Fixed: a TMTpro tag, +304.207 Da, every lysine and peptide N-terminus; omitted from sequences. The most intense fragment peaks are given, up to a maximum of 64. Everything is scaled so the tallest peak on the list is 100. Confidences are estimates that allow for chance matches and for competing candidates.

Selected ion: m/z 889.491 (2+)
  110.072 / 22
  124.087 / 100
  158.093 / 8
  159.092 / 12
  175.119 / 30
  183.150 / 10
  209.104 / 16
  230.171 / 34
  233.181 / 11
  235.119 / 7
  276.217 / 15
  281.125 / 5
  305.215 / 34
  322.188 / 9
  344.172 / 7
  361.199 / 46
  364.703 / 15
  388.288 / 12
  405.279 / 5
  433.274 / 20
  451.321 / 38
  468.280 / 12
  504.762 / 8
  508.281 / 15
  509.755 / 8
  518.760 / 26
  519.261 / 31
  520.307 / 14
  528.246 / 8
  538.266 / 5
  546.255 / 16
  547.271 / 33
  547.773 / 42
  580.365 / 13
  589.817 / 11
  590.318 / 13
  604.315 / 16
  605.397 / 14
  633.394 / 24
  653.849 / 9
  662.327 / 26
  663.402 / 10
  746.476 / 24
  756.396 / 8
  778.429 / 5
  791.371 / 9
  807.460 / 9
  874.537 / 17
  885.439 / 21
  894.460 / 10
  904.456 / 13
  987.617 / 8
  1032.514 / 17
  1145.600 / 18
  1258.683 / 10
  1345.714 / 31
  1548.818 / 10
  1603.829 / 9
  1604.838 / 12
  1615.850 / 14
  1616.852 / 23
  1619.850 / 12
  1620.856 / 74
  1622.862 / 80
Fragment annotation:
175.119,y1 +R
361.199,y2 +W
662.327,y5 +ATE
791.371,y6 +E
904.456,y7 +L
1032.514,y8 +Q
1145.600,y9 +I
1258.683,y10 +L
1345.714,y11 +S
433.274,b1 +Q
520.307,b2 +S
633.394,b3 +L
746.476,b4 +I
874.537,b5 +Q
987.617,b6 +L
158.093,y1-NH3
344.172,y2-NH3
405.279,a1
605.397,a3
159.092,imm W
305.215,whole tag
Candidates:
#1 QSLIQLEATEWR (prob. 0.99)
Bond coverage: 9 of 11
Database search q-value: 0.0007
Taxon: Mus musculus
Observed mass: 1776.967 Da
Residues the ladder does not order: A8-E10

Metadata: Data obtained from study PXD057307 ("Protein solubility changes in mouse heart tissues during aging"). The sample was taken from Mus musculus. The sample: material: heart tissue; fraction: 40. Peptides were generated by digestion with trypsin. Fragmentation by HCD; spectra measured on Q Exactive HF.